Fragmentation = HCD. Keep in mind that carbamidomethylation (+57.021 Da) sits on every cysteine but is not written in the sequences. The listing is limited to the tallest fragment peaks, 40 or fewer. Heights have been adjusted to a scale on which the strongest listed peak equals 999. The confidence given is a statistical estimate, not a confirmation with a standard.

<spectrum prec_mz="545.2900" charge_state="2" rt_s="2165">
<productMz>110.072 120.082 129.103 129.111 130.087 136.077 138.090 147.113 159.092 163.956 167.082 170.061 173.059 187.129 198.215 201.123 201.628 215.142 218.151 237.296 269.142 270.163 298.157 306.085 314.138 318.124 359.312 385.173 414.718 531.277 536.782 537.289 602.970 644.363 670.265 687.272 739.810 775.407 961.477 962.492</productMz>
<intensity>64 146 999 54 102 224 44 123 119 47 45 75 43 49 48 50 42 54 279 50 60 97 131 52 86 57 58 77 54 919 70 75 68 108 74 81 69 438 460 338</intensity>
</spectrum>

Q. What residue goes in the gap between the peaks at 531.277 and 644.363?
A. Delta = 113.086; match: leucine or isoleucine (L/I) (residue mass 113.084).

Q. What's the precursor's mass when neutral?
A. 1088.565 Da [(m/z − 1.00728) × 2].

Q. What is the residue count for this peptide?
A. A total of 9 residues.

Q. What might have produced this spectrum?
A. KWMIPSEAK
Assignment confidence: 90%
Runners-up: none found

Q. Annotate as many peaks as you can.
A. 129.103 y1-H2O | 130.087 y1-NH3 | 147.113 y1 | 159.092 immonium W | 201.123 y2-NH3 | 218.151 y2 | 298.157 b2-NH3 | 314.138 internal PSE | 385.173 internal PSEA | 531.277 y5 | 536.782 precursor-NH3++ | 537.289 precursor-NH3++ isotope | 644.363 y6 | 775.407 y7 | 961.477 y8

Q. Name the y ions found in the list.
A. y1, y2, y5, y6, y7 and y8.

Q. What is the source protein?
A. Isocitrate dehydrogenase [NAD] subunit alpha, mitochondrial (IDH3A, P50213), residues 77 to 85.

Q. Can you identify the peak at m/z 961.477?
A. At m/z 961.477: y8, corresponding to the last 8 residues (WMIPSEAK), charge 1+.